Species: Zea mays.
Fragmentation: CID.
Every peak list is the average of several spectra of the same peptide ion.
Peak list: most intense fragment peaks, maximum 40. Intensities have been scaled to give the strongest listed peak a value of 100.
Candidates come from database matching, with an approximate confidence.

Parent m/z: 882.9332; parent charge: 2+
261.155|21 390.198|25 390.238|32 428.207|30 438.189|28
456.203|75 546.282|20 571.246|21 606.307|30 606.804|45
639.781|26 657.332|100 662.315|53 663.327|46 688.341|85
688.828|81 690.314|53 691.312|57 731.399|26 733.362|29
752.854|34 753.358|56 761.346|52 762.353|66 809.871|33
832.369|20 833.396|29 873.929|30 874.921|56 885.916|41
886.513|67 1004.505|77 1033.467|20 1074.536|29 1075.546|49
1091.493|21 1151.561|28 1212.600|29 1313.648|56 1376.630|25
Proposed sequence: FLEYHAAN(deam)SGWVIEK
Est. probability: 99%
Mods: deamidation on N8; Elemental formula: C83H117N19O24; Cleavages seen: 10 of 14; Order not shown by the fragments: F1-L2, N8-S9, W11-V12, I13-E14
Annotated peaks: b2 261.16, b3 390.20, y11++ 606.80, y12++ 688.34, b12++ 688.83, b5 690.31, y6 731.40, a6 733.36, y13++ 752.85, y13++ isotope 753.36, b6 761.35, b14++ 809.87, b7 832.37, precursor-H2O++ 873.93, y9 1004.51, y10 1075.55, b10 1091.49, y11 1212.60, b12 1376.63